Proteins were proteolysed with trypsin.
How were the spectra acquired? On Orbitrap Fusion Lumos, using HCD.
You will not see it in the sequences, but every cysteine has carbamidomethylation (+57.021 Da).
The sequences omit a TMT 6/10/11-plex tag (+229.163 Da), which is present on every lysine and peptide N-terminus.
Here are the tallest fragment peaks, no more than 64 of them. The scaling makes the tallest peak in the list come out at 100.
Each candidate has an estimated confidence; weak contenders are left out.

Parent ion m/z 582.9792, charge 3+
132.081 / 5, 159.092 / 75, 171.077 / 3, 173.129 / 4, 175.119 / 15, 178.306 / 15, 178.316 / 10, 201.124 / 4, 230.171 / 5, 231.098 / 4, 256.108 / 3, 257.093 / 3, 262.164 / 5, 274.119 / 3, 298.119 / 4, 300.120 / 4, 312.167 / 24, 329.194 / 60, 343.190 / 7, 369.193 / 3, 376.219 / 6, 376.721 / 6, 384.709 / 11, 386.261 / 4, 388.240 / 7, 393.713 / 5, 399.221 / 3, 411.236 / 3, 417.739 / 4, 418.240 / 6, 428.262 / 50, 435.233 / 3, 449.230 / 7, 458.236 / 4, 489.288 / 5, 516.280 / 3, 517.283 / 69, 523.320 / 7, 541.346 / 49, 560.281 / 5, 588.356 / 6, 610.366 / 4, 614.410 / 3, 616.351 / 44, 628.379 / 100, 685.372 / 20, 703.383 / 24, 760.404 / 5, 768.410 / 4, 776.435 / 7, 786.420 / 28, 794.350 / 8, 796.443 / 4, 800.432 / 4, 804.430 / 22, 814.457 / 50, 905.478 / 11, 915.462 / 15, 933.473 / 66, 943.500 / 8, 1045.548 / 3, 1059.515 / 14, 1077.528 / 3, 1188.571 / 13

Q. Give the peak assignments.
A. 175.119 = y1, 329.194 = y3, 428.262 = y4, 541.346 = y5, 628.379 = y6, 814.457 = y7, 943.500 = y8, 388.240 = b2, 517.283 = b3, 616.351 = b4, 703.383 = b5, 804.430 = b6, 933.473 = b7, 312.167 = y3-NH3, 411.236 = y4-NH3, 610.366 = y6-H2O, 796.443 = y7-H2O, 399.221 = y7-NH3++, 685.372 = b5-H2O, 786.420 = b6-H2O, 915.462 = b7-H2O, 1188.571 = b9-H2O, 489.288 = a3, 588.356 = a4, 776.435 = a6, 905.478 = a7, 173.129 = internal SI-CO, 201.124 = internal SI, 231.098 = internal TE, 256.108 = internal WS-H2O, 274.119 = internal WS, 159.092 = Imm-W, 230.171 = intact tag

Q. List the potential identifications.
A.
1. SAEVSTEWSIVPGR (confidence 0.99)